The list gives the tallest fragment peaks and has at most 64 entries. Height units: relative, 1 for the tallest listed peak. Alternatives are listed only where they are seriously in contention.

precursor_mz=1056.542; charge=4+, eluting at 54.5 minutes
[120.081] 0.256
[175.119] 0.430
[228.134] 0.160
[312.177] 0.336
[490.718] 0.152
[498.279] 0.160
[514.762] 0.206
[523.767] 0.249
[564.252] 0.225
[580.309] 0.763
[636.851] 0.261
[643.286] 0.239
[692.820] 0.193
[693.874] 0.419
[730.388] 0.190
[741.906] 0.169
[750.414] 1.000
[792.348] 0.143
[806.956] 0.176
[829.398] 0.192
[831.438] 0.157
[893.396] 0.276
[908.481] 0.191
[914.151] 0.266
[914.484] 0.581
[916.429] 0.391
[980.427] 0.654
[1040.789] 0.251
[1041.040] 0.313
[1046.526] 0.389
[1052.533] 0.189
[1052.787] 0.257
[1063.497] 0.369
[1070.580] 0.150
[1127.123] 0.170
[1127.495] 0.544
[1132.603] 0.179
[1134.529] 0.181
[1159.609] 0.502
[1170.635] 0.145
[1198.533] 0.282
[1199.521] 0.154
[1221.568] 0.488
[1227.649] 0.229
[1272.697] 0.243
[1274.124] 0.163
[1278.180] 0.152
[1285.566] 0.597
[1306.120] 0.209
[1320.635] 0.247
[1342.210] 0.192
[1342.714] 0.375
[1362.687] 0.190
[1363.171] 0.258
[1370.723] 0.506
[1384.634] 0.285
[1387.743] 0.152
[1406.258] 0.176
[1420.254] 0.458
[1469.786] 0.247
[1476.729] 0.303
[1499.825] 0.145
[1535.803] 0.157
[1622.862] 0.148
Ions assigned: 120.081 imm. F, 175.119 y1, 228.134 NL internal, 312.177 y2, 490.718 y8^2, 498.279 y4, 514.762 b9-H2O^2, 523.767 b9^2, 564.252 y9^2, 580.309 b10^2, 636.851 b11^2, 643.286 y11^2, 692.820 y12^2, 693.874 b12^2, 730.388 b6, 741.906 b13-NH3^2, 750.414 b13^2, 792.348 y6, 806.956 b14^2, 829.398 y7-CH4SO, 831.438 b7, 893.396 y7, 914.151 b25^3, 914.484 b25^3 13C, 916.429 y8-CH4SO, 980.427 y8, 1046.526 b9, 1063.497 y9-CH4SO, 1070.580 b19^2, 1127.123 b20^2, 1127.495 y9, 1134.529 y10-CH4SO, 1159.609 b10, 1170.635 b21^2, 1198.533 y10, 1221.568 y11-CH4SO, 1227.649 b22^2, 1272.697 b11, 1274.124 y24-CH4SO^2, 1278.180 b23^2, 1285.566 y11, 1306.120 y24^2, 1320.635 y12-CH4SO, 1342.210 b24^2, 1342.714 b24^2 13C, 1370.723 b25^2, 1384.634 y12, 1420.254 b26^2, 1469.786 b27^2, 1476.729 y14-CH4SO, 1499.825 b13
Best candidate: ERFSPLTTNLINLLAENGRLSNTQGVVSAFSTM(+15.99)M(+15.99)SVHR
Reliability: 99%
Mods: oxidation on M33 and oxidation on M34
Molecular formula: C180H296N54O59S2
Explained intensity: 86%
Cleavages seen: 25 of 37
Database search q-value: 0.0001
Protein's organism: Homo sapiens
Neutral mass: 4222.139 Da
Order not shown by the fragments: E1-L6, T8-N9, A15-R19, S35-V36

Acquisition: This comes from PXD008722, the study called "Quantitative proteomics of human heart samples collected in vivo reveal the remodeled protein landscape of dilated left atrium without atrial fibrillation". The sample material stems from Homo sapiens. The sample was digested using trypsin. Acquisition: HCD on Q Exactive.